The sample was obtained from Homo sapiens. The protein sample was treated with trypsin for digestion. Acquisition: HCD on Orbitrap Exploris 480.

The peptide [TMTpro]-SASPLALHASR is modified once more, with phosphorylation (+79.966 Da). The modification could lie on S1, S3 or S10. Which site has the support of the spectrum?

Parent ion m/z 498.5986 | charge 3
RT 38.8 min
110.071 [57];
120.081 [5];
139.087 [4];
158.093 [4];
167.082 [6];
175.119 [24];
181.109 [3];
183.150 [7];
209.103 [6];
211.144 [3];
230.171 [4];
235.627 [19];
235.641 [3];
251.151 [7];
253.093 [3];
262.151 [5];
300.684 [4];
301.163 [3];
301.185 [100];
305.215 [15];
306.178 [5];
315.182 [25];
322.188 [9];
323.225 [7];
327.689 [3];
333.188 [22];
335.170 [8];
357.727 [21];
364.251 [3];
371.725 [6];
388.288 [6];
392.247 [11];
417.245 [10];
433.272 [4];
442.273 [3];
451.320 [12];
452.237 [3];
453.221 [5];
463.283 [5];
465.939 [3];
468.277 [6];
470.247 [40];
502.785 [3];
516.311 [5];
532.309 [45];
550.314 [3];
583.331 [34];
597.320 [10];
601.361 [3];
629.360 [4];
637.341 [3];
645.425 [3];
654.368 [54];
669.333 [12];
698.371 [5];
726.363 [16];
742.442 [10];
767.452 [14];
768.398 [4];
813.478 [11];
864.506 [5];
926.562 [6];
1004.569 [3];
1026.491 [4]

Position of the modification: S3. Written out: [TMTpro]-SAS[Phospho]PLALHASR. The ions b1 at 392.247 and b2 at 463.283 fit S3 and not S1. A fit to y4 at 470.247, y5 at 583.331 and y6 at 654.368 is obtained with S3 and not with S10.

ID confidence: 99%
Peak assignments:
mz,ion
110.071,H immonium
158.093,y1-NH3
175.119,y1
181.109,HA-CO internal
183.150,PL-CO internal
209.103,HA internal
211.144,PL internal
235.627,y4(2+)
251.151,LH internal
262.151,y2
305.215,tag ion
322.188,ALH internal
327.689,y6(2+)
333.188,y3
364.251,a1
392.247,b1
452.237,y4-H2O
453.221,y4-NH3
463.283,b2
465.939,parent-H3PO4(3+)
470.247,y4
502.785,y10-H3PO4(2+)
532.309,b3-H3PO4
583.331,y5
629.360,b4-H3PO4
637.341,y6-NH3
654.368,y6
742.442,b5-H3PO4
767.452,y7
813.478,b6-H3PO4
864.506,y8
926.562,b7-H3PO4
1004.569,y10-H3PO4